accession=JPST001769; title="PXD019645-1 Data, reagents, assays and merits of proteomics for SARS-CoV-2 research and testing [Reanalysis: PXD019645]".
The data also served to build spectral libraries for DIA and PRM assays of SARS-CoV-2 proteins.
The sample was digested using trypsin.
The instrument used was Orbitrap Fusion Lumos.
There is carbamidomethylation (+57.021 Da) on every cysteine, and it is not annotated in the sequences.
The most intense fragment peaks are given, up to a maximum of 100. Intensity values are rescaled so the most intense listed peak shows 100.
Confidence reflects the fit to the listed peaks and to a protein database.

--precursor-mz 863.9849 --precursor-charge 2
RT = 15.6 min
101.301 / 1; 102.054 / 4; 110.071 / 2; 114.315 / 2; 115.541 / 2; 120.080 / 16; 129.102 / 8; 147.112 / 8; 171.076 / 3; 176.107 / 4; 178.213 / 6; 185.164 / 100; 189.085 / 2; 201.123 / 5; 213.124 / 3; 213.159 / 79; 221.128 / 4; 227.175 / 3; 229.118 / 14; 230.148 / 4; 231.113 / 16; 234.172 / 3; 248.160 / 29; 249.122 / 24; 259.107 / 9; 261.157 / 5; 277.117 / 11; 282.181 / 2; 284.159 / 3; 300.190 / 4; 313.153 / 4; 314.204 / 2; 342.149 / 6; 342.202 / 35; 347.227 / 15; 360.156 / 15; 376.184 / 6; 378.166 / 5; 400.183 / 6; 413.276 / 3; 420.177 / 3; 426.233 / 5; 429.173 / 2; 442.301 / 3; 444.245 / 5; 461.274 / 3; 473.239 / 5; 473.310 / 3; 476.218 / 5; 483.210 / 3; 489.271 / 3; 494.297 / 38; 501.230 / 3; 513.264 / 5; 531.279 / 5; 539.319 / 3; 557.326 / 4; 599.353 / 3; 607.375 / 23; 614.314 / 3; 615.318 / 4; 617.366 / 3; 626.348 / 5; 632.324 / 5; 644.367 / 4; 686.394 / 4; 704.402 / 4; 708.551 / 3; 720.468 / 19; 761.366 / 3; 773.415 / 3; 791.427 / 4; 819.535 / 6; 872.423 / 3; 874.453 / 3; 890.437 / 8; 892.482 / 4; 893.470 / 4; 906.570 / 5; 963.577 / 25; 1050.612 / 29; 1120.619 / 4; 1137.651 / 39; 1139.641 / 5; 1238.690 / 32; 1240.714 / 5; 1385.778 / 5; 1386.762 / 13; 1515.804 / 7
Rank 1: LVEFTSSGSVLLFVTK (near certain)
Modified residues: none | Theoretical neutral mass: 1725.9553 Da | Explained intensity: 78% | Bond coverage: 14 of 15 | Measured neutral mass: 1725.955 Da | Residues whose order the peaks leave open: L1-V2
Peaks accounted for: 147.11 = y_1, 248.16 = y_2, 347.23 = y_3, 494.30 = y_4, 607.38 = y_5, 720.47 = y_6, 819.54 = y_7, 906.57 = y_8, 963.58 = y_9, 1050.61 = y_10, 1137.65 = y_11, 1238.69 = y_12, 1385.78 = y_13, 213.16 = b_2, 342.20 = b_3, 489.27 = b_4, 129.10 = y_1-H2O, 230.15 = y_2-H2O, 1120.62 = y_11-NH3, 890.44 = b_9-H2O, 185.16 = a_2, 314.20 = a_3, 461.27 = a_4, 171.08 = internal-TS-H2O, 189.09 = internal-TS, 201.12 = internal-VT, 221.13 = internal-FT-CO, 227.18 = internal-LL, 229.12 = internal-VE, 231.11 = internal-FT-H2O, 249.12 = internal-FT, 259.11 = internal-EF-H2O, 277.12 = internal-EF, 282.18 = internal-SVL-H2O, 300.19 = internal-SVL, 360.16 = internal-EFT-H2O, 376.18 = internal-VEF, 378.17 = internal-EFT, 413.28 = internal-SVLL, 473.31 = internal-VLLF, 102.05 = immonium E, 120.08 = immonium F